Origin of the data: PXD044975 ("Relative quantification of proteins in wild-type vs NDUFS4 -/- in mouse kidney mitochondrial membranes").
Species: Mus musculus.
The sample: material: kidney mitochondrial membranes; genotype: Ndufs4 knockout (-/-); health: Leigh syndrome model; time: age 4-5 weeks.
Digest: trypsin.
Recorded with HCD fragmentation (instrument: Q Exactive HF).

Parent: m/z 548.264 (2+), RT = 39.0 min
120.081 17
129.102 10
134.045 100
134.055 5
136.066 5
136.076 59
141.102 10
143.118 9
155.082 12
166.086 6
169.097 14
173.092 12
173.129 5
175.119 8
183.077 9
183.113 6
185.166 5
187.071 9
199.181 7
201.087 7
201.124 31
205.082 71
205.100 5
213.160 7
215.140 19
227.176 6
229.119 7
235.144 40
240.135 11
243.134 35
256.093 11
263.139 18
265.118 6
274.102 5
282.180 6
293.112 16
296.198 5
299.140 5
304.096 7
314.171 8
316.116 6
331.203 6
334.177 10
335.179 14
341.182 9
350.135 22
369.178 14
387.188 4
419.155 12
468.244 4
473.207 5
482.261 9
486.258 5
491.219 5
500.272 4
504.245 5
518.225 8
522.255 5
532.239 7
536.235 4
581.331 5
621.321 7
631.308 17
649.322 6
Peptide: VYEGSILEAD, probability 0.99
Modifications: none; Elemental formula: C48H74N10O19; Theoretical neutral mass: 1094.5132 Da; Share of listed intensity explained: 67%; Protein match: Glutamate dehydrogenase 1, mitochondrial (Glud1, P26443); Position in protein: 366-375; Specificity: one end was not made by the enzyme
Annotation:
120.081 17 ?
129.102 10 ?
134.045 100 y_1
134.055 5 ?
136.066 5 ?
136.076 59 immonium Y
141.102 10 ?
143.118 9 ?
155.082 12 ?
166.086 6 ?
169.097 14 ?
173.092 12 int EA-CO
173.129 5 int SI-CO
175.119 8 ?
183.077 9 int EA-H2O
183.113 6 int SI-H2O
185.166 5 ?
187.071 9 y_2-H2O
199.181 7 int IL-CO
201.087 7 int EA
201.124 31 int SI
205.082 71 y_2
205.100 5 ?
213.160 7 ?
215.140 19 int LE-CO
227.176 6 int IL
229.119 7 ?
235.144 40 a_2
240.135 11 ?
243.134 35 int LE
256.093 11 int EGS-H2O
263.139 18 b_2
265.118 6 int YE-CO
274.102 5 int EGS
282.180 6 ?
293.112 16 int YE
296.198 5 ?
299.140 5 ?
304.096 7 ?
314.171 8 int LEA
316.116 6 y_3-H2O
331.203 6 ?
334.177 10 ?
335.179 14 ?
341.182 9 ?
350.135 22 int YEG
369.178 14 ?
387.188 4 int EGSI
419.155 12 ?
468.244 4 ?
473.207 5 ?
482.261 9 ?
486.258 5 ?
491.219 5 ?
500.272 4 ?
504.245 5 ?
518.225 8 b_5-H2O
522.255 5 ?
532.239 7 ?
536.235 4 b_5
581.331 5 ?
621.321 7 a_6
631.308 17 b_6-H2O
649.322 6 b_6